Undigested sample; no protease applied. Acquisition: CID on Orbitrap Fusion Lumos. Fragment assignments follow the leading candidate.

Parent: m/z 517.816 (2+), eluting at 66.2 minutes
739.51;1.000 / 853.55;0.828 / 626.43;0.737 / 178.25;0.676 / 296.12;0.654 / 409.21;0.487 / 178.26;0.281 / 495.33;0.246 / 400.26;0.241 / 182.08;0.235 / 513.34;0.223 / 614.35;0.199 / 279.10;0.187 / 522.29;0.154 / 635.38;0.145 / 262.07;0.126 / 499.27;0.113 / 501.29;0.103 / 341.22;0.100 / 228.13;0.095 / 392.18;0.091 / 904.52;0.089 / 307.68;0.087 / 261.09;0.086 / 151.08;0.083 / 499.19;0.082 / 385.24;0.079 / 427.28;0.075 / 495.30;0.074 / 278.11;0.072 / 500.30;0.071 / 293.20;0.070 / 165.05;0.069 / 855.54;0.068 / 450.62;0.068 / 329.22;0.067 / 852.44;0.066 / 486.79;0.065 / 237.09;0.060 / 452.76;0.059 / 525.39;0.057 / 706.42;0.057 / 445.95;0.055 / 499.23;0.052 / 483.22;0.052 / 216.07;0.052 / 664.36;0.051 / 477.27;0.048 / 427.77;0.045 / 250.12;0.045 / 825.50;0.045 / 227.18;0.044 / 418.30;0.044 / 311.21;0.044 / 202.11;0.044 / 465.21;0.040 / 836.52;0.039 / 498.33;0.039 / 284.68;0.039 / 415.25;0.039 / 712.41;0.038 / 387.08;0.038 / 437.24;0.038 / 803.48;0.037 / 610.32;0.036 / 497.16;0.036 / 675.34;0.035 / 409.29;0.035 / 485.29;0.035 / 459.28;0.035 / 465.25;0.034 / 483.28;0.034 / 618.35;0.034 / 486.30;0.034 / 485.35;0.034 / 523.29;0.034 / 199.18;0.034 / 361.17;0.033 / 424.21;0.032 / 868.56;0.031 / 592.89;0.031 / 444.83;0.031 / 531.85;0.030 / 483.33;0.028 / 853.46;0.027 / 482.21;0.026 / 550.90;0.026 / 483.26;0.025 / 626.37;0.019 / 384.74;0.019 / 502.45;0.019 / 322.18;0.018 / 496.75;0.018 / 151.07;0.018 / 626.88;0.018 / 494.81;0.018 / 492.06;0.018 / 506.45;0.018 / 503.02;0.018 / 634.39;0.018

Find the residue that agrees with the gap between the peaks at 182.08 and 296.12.
The interval measures 114.04 and matches asparagine (N), residue mass 114.04.

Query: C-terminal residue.
Tyrosine, symbol Y.

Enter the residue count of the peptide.
9 amino acid residues.

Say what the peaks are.
182.08 = y1 +Y | 296.12 = y2 +N | 409.21 = y3 +L | 522.29 = y4 +L | 635.38 = y5 +L | 706.42 = y6 +A | 329.22 = b3 +KSL | 400.26 = b4 +A | 513.34 = b5 +L | 626.43 = b6 +L | 739.51 = b7 +L | 853.55 = b8 +N | 427.28 = b8^2+ | 278.11 = y2-H2O | 279.10 = y2-NH3 | 392.18 = y3-NH3 | 618.35 = y5-NH3 | 311.21 = b3-H2O | 495.33 = b5-H2O | 836.52 = b8-NH3 | 485.35 = a5 | 199.18 = LL-CO internal | 227.18 = LL internal | 228.13 = LN internal | 341.22 = LLN internal | 385.24 = SLAL internal

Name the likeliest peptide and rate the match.
KSLALLLNY [0.99]

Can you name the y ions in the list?
y1, y2, y3, y4, y5 and y6.